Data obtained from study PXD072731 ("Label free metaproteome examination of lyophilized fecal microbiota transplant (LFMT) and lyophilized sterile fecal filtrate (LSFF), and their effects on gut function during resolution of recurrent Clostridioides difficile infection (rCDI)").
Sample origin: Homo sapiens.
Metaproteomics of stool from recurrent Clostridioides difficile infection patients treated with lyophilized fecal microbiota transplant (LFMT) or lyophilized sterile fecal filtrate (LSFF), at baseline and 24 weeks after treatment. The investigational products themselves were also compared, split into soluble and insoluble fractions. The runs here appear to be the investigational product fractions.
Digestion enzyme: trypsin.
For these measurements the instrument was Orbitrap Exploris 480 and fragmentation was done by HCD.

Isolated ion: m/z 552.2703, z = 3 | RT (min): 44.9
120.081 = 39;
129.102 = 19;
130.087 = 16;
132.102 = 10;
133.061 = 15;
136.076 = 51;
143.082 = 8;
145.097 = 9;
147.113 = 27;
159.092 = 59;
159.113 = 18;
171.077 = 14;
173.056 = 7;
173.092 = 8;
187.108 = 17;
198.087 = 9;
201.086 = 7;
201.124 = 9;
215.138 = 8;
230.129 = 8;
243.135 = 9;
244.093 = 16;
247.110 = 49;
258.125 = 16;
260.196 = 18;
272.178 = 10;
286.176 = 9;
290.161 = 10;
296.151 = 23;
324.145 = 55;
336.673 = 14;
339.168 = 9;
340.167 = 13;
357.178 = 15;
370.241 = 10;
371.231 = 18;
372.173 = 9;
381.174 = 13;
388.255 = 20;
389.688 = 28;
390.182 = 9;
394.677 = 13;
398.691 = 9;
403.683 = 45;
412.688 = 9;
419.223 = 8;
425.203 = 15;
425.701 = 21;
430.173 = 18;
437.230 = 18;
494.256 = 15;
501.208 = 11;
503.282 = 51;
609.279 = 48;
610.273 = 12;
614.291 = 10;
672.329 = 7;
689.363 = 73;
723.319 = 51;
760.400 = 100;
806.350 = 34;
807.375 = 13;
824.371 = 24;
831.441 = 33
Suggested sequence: HWLGDNTAAWDQLK (prob. 0.99)
Calculated monoisotopic mass: 1653.7900 Da
Explained intensity: 66%
Bond coverage: 12 of 13
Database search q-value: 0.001
Protein: Maltase-glucoamylase (MGAM, O43451)
Species: Homo sapiens
Termini: one end was not made by the enzyme
Assigned peaks:
120.081 = 39 <?>;
129.102 = 19 <y1-H2O+>;
130.087 = 16 <y1-NH3+>;
132.102 = 10 <?>;
133.061 = 15 <?>;
136.076 = 51 <?>;
143.082 = 8 <int. AA>;
145.097 = 9 <int. TA-CO>;
147.113 = 27 <y1+>;
159.092 = 59 <imm. W>;
159.113 = 18 <?>;
171.077 = 14 <?>;
173.056 = 7 <int. GD>;
173.092 = 8 <int. TA>;
187.108 = 17 <?>;
198.087 = 9 <?>;
201.086 = 7 <?>;
201.124 = 9 <?>;
215.138 = 8 <?>;
230.129 = 8 <int. AW-CO>;
243.135 = 9 <?>;
244.093 = 16 <int. DQ>;
247.110 = 49 <?>;
258.125 = 16 <int. AW>;
260.196 = 18 <y2+>;
272.178 = 10 <?>;
286.176 = 9 <?>;
290.161 = 10 <?>;
296.151 = 23 <a2+>;
324.145 = 55 <b2+>;
336.673 = 14 <y5-NH3++>;
339.168 = 9 <?>;
340.167 = 13 <?>;
357.178 = 15 <int. DQL>;
370.241 = 10 <?>;
371.231 = 18 <y3-NH3+>;
372.173 = 9 <?>;
381.174 = 13 <?>;
388.255 = 20 <y3+>;
389.688 = 28 <?>;
390.182 = 9 <?>;
394.677 = 13 <?>;
398.691 = 9 <?>;
403.683 = 45 <b7-H2O++>;
412.688 = 9 <b7++>;
419.223 = 8 <b3-H2O+>;
425.203 = 15 <?>;
425.701 = 21 <?>;
430.173 = 18 <int. WDQ>;
437.230 = 18 <b3+>;
494.256 = 15 <b4+>;
501.208 = 11 <int. AWDQ>;
503.282 = 51 <y4+>;
609.279 = 48 <b5+>;
610.273 = 12 <?>;
614.291 = 10 <?>;
672.329 = 7 <y5-NH3+>;
689.363 = 73 <y5+>;
723.319 = 51 <b6+>;
760.400 = 100 <y6+>;
806.350 = 34 <b7-H2O+>;
807.375 = 13 <?>;
824.371 = 24 <b7+>;
831.441 = 33 <y7+>